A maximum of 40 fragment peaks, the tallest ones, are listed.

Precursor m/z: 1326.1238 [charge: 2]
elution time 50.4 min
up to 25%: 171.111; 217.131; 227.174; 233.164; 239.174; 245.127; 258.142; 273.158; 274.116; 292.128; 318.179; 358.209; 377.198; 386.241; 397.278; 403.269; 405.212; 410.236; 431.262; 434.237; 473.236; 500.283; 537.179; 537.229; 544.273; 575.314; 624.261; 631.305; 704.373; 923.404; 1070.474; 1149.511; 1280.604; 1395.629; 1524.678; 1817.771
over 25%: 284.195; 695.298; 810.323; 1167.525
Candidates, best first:
  GIILFSGFYEEDIPFIDASC(+57.02)TEK (prob. 99%)
Elemental formula: C122H179N25O39S
Calculated mass: 2650.2513 Da
Matched intensity: 83%
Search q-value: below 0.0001
From protein: Ribosomal protein L11 methyltransferase (prmA, A5FE47)
Location: 251-273
Precursor neutral mass: 2650.233 Da
Order not fixed by the main ion series: G1-I2, F5-E10, T21-K23
Fragment assignments: 1167.525 y10 | 284.195 b3 | 810.323 y7 | 695.298 y6 | 624.261 y5 | 537.229 y4 | 1280.604 y11 | 923.404 y8 | 473.236 int DIPF | 1149.511 y10-18 | 245.127 int PF | 544.273 int PFIDA | 397.278 b4 | 1070.474 y9 | 258.142 y2-18 | 171.111 b2 | 1524.678 y13 | 537.179 int YEED | 358.209 int IPF | 1395.629 y12 | 377.198 y3 | 227.174 int II | 405.212 int LFSG | 292.128 int FSG | 631.305 int PFIDAS | 274.116 int FSG-18 | 217.131 int PF-28

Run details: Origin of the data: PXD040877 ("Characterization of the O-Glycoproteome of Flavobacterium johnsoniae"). Material from Flavobacterium johnsoniae UW101 was analysed. Sample details: strain: UW101; material: soluble fraction; extract: SDS-PAGE gel bands, trypsin digest. The digesting enzyme was trypsin. MS/MS acquired on Orbitrap Fusion Lumos.